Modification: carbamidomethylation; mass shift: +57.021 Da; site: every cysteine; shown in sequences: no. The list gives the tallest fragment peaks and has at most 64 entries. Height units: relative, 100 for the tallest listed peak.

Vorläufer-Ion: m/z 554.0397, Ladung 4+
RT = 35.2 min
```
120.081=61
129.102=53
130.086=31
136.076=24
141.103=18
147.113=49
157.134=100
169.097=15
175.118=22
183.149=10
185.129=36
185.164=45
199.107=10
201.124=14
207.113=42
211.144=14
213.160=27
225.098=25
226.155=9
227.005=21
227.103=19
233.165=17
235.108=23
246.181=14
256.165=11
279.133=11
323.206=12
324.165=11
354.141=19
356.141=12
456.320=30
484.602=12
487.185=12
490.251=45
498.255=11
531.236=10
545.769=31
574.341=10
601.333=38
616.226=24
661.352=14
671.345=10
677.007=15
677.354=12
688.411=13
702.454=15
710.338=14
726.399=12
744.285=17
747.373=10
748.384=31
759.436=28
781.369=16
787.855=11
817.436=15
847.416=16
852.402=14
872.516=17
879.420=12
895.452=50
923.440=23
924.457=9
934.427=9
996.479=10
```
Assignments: 120.081: imm. F | 129.102: y(1)-H2O | 130.086: y(1)-NH3 | 147.113: y(1) | 157.134: a(2) | 185.129: b(2) | 246.181: y(2) | 354.141: internal-SHE | 456.320: y(4) | 484.602: y(13)+++ | 531.236: b(10)++ | 677.007: y(18)+++ | 702.454: y(6) | 726.399: y(13)++ | 879.420: b(16)++
Assignment: AISHEHSPSDLEAHFVPLVK
Reliability: highly likely
Cleavages seen: 7 of 19
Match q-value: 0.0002
From protein: Serine/threonine-protein phosphatase 2A 65 kDa regulatory subunit A alpha isoform (PPP2R1A, P30153)
Protein positions: 114-133
Residues the ladder does not order: A1-I2, S3-S7, P8-D10, L11-H14, F15-V16, P17-L18

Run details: Sampled organism(s): Homo sapiens. Protease: trypsin. Spectra were acquired by HCD fragmentation; the instrument was Orbitrap Exploris 480.